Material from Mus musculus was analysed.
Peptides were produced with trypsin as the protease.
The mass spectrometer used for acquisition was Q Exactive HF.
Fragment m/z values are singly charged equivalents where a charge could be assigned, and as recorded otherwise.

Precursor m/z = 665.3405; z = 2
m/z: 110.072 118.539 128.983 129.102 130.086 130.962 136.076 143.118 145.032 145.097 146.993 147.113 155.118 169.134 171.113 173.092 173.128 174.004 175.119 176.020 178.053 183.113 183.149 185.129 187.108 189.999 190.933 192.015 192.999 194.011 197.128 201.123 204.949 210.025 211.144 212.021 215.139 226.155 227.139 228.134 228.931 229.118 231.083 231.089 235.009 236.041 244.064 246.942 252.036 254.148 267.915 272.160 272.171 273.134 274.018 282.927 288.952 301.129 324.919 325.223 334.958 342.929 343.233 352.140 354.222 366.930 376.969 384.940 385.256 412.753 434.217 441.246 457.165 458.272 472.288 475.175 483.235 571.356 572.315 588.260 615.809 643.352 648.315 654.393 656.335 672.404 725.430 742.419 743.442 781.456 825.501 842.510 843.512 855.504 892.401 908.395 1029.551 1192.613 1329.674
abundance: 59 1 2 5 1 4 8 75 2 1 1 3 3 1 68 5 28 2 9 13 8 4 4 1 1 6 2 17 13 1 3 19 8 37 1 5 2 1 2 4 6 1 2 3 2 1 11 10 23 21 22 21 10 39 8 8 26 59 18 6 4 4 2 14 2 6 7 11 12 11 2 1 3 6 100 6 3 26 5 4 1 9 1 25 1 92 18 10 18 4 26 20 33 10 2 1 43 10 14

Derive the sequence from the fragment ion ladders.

The precursor has m/z 665.3405 and charge 2+, which gives a neutral mass of 1328.666 Da.

The y-ion series, read from the C-terminus, with a start of 19.018 (water plus a proton):
y1 175.119: +156.101 = R
y? 458.272: +283.153 = a gap (residues unknown)
y? 572.315: +114.043 = N
y? 643.352: +71.037 = A
y? 742.419: +99.067 = V
y? 855.504: +113.085 = L/I
y? 1029.551: +174.047 = perhaps S + S
y? 1192.613: +163.062 = Y
The whole peptide (MH+) lies 137.06 above the last y ion, matching H

We read the b series from the N-terminus, starting from a proton (1.007):
b2 301.129: +300.122 = maybe H + Y, or N + W; order not shown
b? 475.175: +174.046 = perhaps S + S
b? 588.260: +113.085 = L/I

These steps get as far as HY[174.046 Da]LVAN[283.153 Da]R, leaving the gaps open. L = Leu or Ile.

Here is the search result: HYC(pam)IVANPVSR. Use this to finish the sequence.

C(pam) accounts for the 174.046 gap (calc. 174.046).
PVS accounts for the 283.153 gap (calc. 283.153).
The whole peptide comes to 1328.666 Da, against 1328.666 measured.

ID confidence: 90%
Annotation:
110.07  immonium H
136.08  immonium Y
175.12  y1
273.13  a2
301.13  b2
441.25  y4-NH3
457.17  b3-H2O
458.27  y4
475.18  b3
572.32  y5
588.26  b4
643.35  y6
656.34  p-H2O++
742.42  y7
855.50  y8
1029.55  y9
1192.61  y10
1329.67  p